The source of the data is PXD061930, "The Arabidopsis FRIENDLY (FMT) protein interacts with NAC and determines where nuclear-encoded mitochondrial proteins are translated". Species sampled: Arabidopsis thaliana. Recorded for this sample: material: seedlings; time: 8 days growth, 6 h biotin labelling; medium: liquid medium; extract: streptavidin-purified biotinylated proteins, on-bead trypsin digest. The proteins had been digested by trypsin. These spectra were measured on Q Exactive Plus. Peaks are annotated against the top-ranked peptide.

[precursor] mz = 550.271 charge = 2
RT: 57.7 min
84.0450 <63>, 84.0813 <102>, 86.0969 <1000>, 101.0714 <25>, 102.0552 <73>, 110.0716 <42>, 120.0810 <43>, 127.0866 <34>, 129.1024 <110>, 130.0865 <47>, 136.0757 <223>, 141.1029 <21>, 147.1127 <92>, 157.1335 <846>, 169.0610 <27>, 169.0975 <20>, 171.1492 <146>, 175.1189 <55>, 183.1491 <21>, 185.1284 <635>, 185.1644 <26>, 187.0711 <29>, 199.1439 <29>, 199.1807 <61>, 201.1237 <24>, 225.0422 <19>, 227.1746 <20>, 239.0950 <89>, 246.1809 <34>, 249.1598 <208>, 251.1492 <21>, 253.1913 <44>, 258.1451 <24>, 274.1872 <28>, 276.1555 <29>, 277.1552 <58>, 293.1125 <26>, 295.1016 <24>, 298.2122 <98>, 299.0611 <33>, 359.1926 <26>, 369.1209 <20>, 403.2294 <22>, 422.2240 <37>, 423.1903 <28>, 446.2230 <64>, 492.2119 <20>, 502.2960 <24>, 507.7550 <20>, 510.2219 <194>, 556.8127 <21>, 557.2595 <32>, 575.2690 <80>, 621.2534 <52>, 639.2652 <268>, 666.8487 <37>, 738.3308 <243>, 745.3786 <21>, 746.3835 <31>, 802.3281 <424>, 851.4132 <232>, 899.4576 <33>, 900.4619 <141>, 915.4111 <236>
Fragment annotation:
- y1 +K, 147.1127
- y2 +E, 276.1555
- y3 +M[+15.9949], 423.1903
- y4 +S, 510.2219
- y5 +E, 639.2652
- y6 +Y, 802.3281
- y7 +L, 915.4111
- b2 +AL, 185.1284
- b3 +L, 298.2122
- y1-18, 129.1024
- y1-17, 130.0865
- y2-18, 258.1451
- y3-64, 359.1926
- y4-64, 446.2230
- y4-18, 492.2119
- y5-64, 575.2690
- y5-18, 621.2534
- y6-64, 738.3308
- y7-64, 851.4132
- a2, 157.1335
- internal-LL-28, 199.1807
- internal-LL, 227.1746
- internal-LY-28, 249.1598
- internal-LY, 277.1552
- internal-YE, 293.1125
- imm(E-18), 84.0450
- imm(K-17), 84.0813
- imm(L/I), 86.0969
- imm(E), 102.0552
- imm(Y), 136.0757
Proposed peptide: ALLYESM[+15.9949]EK
Confidence: 99%
PTMs: oxidation on M7; Chemical formula: C48H78N10O17S; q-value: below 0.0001; Order not shown by the fragments: A1-L2
Apparently also in the isolation window: VVGPNEVEVR (2+), giving y1 175.1189, b2 199.1439, y2 274.1872, y3 403.2294, y4 502.2960, y6 745.3786, y8 899.4576